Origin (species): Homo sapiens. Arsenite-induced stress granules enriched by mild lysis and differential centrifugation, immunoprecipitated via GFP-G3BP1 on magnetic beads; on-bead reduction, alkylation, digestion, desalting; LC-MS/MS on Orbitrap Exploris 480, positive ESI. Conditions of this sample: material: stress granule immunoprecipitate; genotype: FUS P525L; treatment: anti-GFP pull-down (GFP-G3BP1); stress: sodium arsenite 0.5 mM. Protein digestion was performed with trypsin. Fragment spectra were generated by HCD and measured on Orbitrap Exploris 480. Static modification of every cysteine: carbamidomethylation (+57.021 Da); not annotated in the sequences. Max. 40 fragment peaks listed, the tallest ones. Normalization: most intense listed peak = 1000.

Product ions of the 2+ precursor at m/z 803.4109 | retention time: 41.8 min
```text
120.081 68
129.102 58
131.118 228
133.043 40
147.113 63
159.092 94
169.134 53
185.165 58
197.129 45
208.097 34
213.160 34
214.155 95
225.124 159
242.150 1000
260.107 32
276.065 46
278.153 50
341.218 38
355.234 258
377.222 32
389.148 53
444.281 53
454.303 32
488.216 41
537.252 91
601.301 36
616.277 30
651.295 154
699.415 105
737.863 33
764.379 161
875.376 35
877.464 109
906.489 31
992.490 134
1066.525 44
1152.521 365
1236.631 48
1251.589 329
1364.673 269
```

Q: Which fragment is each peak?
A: 129.102 y_1-H2O | 133.043 imm. C(cam) | 147.113 y_1 | 185.165 int IV-CO | 213.160 int IV | 214.155 a_2 | 225.124 b_2-NH3 | 242.150 b_2 | 260.107 int VC | 276.065 int CD | 278.153 y_2 | 341.218 int QIV | 355.234 b_3 | 377.222 y_3 | 389.148 int CDI | 454.303 b_4 | 488.216 int IVCD | 537.252 y_4 | 651.295 y_5 | 737.863 y_12-H2O++ | 764.379 y_6 | 877.464 y_7 | 992.490 y_8 | 1152.521 y_9 | 1251.589 y_10 | 1364.673 y_11

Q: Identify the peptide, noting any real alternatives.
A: IQIVCDILNCVMK
Est. probability: 0.99

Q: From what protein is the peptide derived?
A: Centrosomal protein of 44 kDa (CEP44, Q9C0F1), residues 106 to 118.